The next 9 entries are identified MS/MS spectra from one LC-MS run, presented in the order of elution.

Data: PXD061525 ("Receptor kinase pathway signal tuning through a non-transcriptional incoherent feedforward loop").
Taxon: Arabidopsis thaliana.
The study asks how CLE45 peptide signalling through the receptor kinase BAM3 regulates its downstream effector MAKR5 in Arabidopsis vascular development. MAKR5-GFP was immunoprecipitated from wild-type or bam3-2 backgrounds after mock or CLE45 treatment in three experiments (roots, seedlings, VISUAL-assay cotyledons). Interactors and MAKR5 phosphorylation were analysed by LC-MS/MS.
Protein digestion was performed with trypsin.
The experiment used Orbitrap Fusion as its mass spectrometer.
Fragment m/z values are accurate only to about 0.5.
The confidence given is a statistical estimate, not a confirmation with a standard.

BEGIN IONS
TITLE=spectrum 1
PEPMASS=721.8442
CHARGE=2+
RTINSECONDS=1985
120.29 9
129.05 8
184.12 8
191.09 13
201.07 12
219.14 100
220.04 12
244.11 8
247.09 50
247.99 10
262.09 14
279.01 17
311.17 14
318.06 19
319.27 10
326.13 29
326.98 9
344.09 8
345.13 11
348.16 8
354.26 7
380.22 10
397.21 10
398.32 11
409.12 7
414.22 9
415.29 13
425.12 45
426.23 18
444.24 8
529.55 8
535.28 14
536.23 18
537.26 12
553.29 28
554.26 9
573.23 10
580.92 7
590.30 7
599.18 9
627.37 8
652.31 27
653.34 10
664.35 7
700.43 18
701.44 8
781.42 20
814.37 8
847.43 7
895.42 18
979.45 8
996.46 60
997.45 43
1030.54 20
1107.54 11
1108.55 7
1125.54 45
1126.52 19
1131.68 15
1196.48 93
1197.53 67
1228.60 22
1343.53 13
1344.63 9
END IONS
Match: VFAETNEVQYDK
Est. probability: 0.99
Alternatives: none in contention
Ions assigned: 262.09 (y(2)) | 425.12 (y(3)) | 553.29 (y(4)) | 652.31 (y(5)) | 781.42 (y(6)) | 895.42 (y(7)) | 996.46 (y(8)) | 1125.54 (y(9)) | 1196.48 (y(10)) | 1343.53 (y(11)) | 247.09 (b(2)) | 318.06 (b(3)) | 129.05 (y(1)-H2O) | 244.11 (y(2)-H2O) | 535.28 (y(4)-H2O) | 536.23 (y(4)-NH3) | 979.45 (y(8)-NH3) | 1107.54 (y(9)-H2O) | 219.14 (a(2)) | 426.23 (y(3) 13C) | 554.26 (y(4) 13C) | 653.34 (y(5) 13C) | 997.45 (y(8) 13C) | 1126.52 (y(9) 13C) | 1197.53 (y(10) 13C) | 1344.63 (y(11) 13C)

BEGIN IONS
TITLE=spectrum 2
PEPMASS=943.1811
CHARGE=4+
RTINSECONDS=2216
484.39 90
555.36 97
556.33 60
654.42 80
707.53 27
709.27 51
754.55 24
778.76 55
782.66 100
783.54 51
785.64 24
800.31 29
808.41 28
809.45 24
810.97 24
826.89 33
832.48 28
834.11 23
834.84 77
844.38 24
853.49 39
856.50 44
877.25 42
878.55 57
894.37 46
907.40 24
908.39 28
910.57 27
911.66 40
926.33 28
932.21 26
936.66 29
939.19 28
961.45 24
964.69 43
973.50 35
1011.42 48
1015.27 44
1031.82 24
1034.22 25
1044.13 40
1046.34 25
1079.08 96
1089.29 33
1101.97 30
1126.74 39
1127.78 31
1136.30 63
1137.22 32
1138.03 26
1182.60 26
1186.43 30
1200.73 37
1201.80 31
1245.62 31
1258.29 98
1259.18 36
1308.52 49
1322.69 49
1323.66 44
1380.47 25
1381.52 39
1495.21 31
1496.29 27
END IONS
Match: [Acetyl]-ASISNEPERENRDEEETGANEDEDTGAQVAPIVR
Est. probability: 0.90
Alternatives: none in contention
Ions assigned: 484.39 (y(4)) | 555.36 (y(5)) | 654.42 (y(6)) | 782.66 (y(7)) | 853.49 (y(8)) | 910.57 (y(9)) | 1011.42 (y(10)) | 1126.74 (y(11)) | 1308.52 (y(24)++) | 964.69 (b(16)++) | 1015.27 (b(17)++) | 1079.08 (b(19)++) | 1136.30 (b(20)++) | 1200.73 (b(21)++) | 1258.29 (b(22)++) | 1322.69 (b(23)++) | 1380.47 (b(24)++) | 783.54 (y(7) 13C) | 1127.78 (y(11) 13C)

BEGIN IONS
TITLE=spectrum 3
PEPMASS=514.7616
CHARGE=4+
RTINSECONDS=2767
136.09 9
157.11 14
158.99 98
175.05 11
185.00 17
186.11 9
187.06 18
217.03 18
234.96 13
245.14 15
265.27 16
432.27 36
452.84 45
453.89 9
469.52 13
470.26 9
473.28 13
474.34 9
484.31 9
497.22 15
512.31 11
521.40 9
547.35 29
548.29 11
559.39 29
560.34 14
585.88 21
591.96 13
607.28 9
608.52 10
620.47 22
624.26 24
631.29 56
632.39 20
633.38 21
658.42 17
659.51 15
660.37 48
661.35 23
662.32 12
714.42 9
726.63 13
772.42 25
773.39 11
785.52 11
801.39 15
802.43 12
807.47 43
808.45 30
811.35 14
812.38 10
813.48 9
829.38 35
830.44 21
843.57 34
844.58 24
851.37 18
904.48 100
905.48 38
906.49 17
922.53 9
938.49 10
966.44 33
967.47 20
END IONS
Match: SVDFRPDPTHPFLDLSGR
Est. probability: 0.99
Alternatives: none in contention
Ions assigned: 175.05 (y(1)) | 432.27 (y(4)) | 547.35 (y(5)) | 660.37 (y(6)) | 807.47 (y(7)) | 904.48 (y(8)) | 521.40 (y(9)++) | 620.47 (y(11)++) | 726.63 (y(13)++) | 187.06 (b(2)) | 157.11 (y(1)-H2O) | 158.99 (a(2)) | 548.29 (y(5) 13C) | 661.35 (y(6) 13C) | 905.48 (y(8) 13C)

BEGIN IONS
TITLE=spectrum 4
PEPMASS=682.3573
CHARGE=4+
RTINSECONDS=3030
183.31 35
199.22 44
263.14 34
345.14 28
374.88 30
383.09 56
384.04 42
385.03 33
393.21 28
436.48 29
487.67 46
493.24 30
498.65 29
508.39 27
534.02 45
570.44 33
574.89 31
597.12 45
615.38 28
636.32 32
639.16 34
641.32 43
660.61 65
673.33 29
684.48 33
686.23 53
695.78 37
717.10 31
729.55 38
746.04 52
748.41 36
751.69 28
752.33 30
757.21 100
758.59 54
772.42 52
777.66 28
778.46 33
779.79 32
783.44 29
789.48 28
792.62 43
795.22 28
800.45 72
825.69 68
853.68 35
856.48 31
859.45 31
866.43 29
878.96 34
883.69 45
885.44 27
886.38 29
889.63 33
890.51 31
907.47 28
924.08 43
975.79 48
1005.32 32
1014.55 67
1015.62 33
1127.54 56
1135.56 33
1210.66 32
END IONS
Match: KPSASVSDLEIPIIDFASVHADTASR
Est. probability: 0.98
Alternatives: none in contention
Ions assigned: 757.21 (y(7)) | 856.48 (y(8)) | 695.78 (y(13)++) | 752.33 (y(14)++) | 800.45 (y(15)++) | 570.44 (b(6)) | 772.42 (b(8)) | 885.44 (b(9)) | 1127.54 (b(11)) | 783.44 (b(15)++) | 1014.55 (y(10) or b(10))

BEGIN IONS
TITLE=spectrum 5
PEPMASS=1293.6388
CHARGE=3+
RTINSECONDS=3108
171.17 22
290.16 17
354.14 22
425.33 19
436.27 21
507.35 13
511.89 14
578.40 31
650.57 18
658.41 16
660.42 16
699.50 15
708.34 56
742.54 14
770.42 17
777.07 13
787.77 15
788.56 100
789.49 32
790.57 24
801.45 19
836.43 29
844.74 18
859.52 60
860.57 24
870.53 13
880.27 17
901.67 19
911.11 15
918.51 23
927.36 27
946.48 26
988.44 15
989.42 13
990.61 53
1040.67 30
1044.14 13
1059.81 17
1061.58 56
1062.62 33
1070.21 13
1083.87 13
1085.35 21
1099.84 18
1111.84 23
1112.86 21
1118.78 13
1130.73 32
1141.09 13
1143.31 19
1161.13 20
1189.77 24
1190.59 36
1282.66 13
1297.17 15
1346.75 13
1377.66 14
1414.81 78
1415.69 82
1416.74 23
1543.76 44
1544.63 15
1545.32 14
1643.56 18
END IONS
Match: VDKETLEMLASLGMSDTSGISAVEPQQAMAPIAAFGGR
Est. probability: 0.90
Alternatives: none in contention
Protein: Small ribosomal subunit protein eS17y (RPS17B, Q9SJ36)
Residues: 98-135
Ions assigned: 436.27 (y(4)) | 507.35 (y(5)) | 578.40 (y(6)) | 788.56 (y(8)) | 859.52 (y(9)) | 990.61 (y(10)) | 1061.58 (y(11)) | 1189.77 (y(12)) | 1414.81 (y(14)) | 1543.76 (y(15)) | 946.48 (b(8)) | 1130.73 (b(10)) | 1083.87 (b(21)++) | 770.42 (y(8)-H2O) | 658.41 (a(6)) | 918.51 (a(8)) | 789.49 (y(8) 13C) | 860.57 (y(9) 13C) | 1062.62 (y(11) 13C) | 1415.69 (y(14) 13C) | 1544.63 (y(15) 13C)

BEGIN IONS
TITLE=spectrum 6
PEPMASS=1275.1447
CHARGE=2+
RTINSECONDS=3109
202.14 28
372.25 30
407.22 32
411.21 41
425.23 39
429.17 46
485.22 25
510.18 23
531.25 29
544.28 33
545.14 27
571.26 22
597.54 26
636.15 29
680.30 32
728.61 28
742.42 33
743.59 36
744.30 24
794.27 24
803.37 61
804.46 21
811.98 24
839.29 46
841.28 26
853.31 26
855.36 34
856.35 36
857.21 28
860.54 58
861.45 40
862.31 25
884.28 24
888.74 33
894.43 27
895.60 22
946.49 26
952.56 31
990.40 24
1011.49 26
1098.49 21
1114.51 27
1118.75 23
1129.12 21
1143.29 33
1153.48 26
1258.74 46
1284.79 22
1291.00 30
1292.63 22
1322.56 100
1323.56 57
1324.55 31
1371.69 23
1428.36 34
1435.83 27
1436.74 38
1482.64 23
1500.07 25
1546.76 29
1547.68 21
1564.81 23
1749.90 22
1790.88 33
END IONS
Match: SNLQTSELLQIGEM[Oxidation]EGPALDLFK
Est. probability: 0.90
Alternatives: none in contention
Ions assigned: 407.22 (y(3)) | 803.37 (y(7)) | 860.54 (y(8)) | 1322.56 (y(12)) | 1435.83 (y(13)) | 839.29 (y(15)++) | 202.14 (b(2)) | 544.28 (b(5)) | 1114.51 (b(10)) | 1546.76 (y(14)-NH3) | 425.23 (b(4)-H2O) | 855.36 (b(8)-H2O) | 856.35 (b(8)-NH3) | 804.46 (y(7) 13C) | 861.45 (y(8) 13C) | 1323.56 (y(12) 13C) | 1547.68 (y(14)-NH3 13C)

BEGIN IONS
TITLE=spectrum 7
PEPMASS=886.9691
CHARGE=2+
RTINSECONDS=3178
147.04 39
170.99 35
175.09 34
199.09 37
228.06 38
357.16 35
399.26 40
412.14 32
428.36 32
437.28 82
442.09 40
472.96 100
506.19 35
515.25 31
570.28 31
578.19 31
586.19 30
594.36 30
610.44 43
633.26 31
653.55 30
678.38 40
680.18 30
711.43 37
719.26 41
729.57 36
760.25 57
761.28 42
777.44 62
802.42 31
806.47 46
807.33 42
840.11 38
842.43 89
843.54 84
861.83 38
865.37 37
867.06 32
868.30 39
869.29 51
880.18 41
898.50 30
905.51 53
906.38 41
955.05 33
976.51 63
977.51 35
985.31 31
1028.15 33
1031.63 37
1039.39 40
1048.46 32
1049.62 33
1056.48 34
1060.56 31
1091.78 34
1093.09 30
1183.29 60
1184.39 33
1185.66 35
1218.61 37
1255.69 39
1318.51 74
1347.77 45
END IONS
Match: LEIAQEIAVEVQSESK
Est. probability: 0.90
Alternatives: none in contention
Ions assigned: 147.04 (y(1)) | 578.19 (y(5)) | 806.47 (y(7)) | 905.51 (y(8)) | 976.51 (y(9)) | 1218.61 (y(11)) | 977.51 (y(9) 13C)

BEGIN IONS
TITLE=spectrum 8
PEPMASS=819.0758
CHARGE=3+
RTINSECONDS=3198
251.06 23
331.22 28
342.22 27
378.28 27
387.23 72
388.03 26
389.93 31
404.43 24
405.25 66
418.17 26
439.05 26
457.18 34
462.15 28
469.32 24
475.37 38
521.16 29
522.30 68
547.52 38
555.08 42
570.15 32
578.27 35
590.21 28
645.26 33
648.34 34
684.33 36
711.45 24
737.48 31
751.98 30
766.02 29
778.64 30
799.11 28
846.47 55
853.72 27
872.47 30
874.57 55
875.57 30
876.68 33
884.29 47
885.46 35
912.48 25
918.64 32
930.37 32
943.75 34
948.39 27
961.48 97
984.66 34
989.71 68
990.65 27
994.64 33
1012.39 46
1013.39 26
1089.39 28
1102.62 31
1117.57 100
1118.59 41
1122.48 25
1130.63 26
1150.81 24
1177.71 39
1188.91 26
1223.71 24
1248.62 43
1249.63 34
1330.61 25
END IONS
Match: SGLSSDTLLDILDLGAM[Oxidation]TNPMFK
Est. probability: 0.90
Alternatives: none in contention
Ions assigned: 522.30 (y(4)) | 737.48 (y(6)) | 884.29 (y(7)) | 1012.39 (y(9)) | 648.34 (b(7)) | 874.57 (b(9)) | 989.71 (b(10)) | 1102.62 (b(11)) | 1330.61 (b(13)) | 875.57 (b(9) 13C) | 990.65 (b(10) 13C) | 1013.39 (y(9) 13C)

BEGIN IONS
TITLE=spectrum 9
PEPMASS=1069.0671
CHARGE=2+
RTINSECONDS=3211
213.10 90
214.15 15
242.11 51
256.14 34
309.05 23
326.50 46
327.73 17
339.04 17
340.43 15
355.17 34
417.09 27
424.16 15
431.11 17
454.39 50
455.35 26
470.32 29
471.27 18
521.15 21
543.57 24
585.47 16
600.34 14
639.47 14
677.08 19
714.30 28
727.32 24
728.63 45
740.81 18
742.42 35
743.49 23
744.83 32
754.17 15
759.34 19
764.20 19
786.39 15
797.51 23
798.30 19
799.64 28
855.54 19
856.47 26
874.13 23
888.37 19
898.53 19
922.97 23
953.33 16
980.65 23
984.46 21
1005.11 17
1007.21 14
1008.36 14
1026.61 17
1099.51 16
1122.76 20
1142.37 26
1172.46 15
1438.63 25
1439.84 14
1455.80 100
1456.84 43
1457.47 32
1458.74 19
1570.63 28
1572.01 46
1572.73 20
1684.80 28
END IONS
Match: VLLQLDPFLNELTSMFEK
Est. probability: 0.90
Alternatives: none in contention
Protein: Signal recognition particle 14 kDa protein (SRP14, O04421)
Residues: 2-19
Ions assigned: 742.42 (y(6)) | 855.54 (y(7)) | 984.46 (y(8)) | 1455.80 (y(12)) | 728.63 (y(12)++) | 1570.63 (y(13)) | 213.10 (b(2)) | 326.50 (b(3)) | 454.39 (b(4)) | 898.53 (a(8)) | 1456.84 (y(12) 13C)